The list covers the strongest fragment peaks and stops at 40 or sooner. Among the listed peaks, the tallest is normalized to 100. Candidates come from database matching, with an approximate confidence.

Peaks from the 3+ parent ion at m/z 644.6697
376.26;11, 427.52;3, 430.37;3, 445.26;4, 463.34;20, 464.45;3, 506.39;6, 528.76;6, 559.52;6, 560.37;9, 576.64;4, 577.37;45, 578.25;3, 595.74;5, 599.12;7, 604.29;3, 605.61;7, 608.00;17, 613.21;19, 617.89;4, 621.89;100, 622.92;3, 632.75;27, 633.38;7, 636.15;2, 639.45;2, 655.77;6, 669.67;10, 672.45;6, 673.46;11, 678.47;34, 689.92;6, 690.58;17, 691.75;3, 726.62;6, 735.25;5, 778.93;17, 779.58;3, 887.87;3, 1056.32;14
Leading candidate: [TMT6plex]-YISDSM[Oxidation]NWLNSK[TMT6plex] (confident, 99%)
Modified residues: a TMT 6/10/11-plex tag on the N-terminus, oxidation on M6 and a TMT 6/10/11-plex tag on K12 | Formula: C80[13C]8H136N18[15N]2O26S | Calculated monoisotopic mass: 1930.9864 Da | Share of listed intensity explained: 63% | Cleavages seen: 6 of 11 | Source protein: Heat shock 70 kDa protein 4L (Hspa4l, P48722) | Position in protein: 740-751 | Species: Mus musculus | Observed mass: 1930.987 Da | Order taken from the database: Y1-I2, S3-N7
Interpreted peaks: 376.26 -> y1, 445.26 -> y2-H2O, 463.34 -> y2, 464.45 -> y2 M+1, 506.39 -> b2, 528.76 -> b7++, 560.37 -> y3-NH3 or y7-H2O++, 577.37 -> y3, 578.25 -> y3 M+1, 621.89 -> b8++, 672.45 -> y4-H2O, 673.46 -> y4-NH3, 678.47 -> b9++, 690.58 -> y4, 691.75 -> y4 M+1, 778.93 -> b11++

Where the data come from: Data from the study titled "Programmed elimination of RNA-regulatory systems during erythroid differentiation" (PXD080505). The study covers Homo sapiens and Mus musculus. Recorded for this sample: material: sorted blood reticulocytes; method: TMT multiplexed, SPS-MS3 with FAIMS; fraction: BPRP fraction 04. Digestion protease: trypsin. Fragmentation type: CID. Low-resolution MS/MS; allow 0.5 m/z on fragment masses.